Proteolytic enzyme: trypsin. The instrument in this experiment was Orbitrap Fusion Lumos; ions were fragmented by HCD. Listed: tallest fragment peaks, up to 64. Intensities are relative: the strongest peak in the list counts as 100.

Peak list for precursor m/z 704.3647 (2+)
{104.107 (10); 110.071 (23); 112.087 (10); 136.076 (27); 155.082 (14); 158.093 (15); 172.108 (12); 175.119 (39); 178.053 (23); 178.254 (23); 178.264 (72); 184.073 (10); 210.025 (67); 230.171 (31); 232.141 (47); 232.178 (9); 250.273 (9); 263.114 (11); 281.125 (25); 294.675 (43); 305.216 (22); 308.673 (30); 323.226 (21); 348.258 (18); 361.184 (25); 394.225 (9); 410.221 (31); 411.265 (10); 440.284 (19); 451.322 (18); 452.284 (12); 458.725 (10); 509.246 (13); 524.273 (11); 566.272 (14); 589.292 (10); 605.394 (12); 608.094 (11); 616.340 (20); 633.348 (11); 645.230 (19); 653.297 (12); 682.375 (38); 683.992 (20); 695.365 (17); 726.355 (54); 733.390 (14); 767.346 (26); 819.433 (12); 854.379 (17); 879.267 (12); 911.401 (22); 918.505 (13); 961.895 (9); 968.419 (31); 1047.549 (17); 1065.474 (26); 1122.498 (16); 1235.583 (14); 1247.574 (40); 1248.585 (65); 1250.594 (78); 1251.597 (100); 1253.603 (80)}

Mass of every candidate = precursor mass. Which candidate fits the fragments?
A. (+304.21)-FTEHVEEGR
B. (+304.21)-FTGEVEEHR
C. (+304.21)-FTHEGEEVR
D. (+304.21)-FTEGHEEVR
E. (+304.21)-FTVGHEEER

The answer is A, (+304.21)-FTEHVEEGR. The b and y ion matches total 12 for A, 2 for B, 5 for C, 4 for D and 2 for E.

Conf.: secure, 99%
Assignments:
Imm-H: 110.071
Imm-R-NH3: 112.087
y1-NH3: 158.093
y1: 175.119
y2: 232.141
whole tag: 305.216
y3: 361.184
b4++: 410.221
b1: 452.284
b6++: 524.273
y5: 589.292
b3: 682.375
prec-H2O++: 695.365
y6: 726.355
b4: 819.433
b5: 918.505
b6: 1047.549